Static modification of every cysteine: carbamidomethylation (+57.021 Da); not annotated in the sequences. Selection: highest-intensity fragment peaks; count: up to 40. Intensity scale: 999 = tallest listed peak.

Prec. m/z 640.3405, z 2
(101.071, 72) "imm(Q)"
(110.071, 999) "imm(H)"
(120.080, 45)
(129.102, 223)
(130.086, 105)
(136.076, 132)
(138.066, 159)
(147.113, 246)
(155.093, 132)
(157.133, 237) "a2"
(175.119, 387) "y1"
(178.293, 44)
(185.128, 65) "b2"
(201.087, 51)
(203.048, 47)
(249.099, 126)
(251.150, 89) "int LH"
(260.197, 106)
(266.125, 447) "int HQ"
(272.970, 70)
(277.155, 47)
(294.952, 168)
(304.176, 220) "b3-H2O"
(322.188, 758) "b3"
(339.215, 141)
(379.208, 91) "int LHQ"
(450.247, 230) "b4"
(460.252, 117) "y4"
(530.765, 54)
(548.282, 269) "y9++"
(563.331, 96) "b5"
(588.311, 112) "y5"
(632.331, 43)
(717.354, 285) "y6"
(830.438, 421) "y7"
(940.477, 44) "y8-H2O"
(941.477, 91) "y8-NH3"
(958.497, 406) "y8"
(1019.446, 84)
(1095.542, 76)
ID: ALHQIEQGVER
Probability correct: 99%
Modified residues: none | Elemental formula: C54H90N18O18 | Theoretical neutral mass: 1278.6680 Da | Mass error: -1.3 ppm | Backbone bonds with an ion: 7 of 10 | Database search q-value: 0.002 | Observed mass: 1278.666 Da | Residues the ladder does not order: A1-L2, G8-E10

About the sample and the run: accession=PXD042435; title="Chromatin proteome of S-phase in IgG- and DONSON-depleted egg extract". The sample under study is from Xenopus laevis. Sample details: material: egg extract replicating chromatin; fraction: band 03. Digest: trypsin. Mass spectrometer used: Orbitrap Fusion Lumos.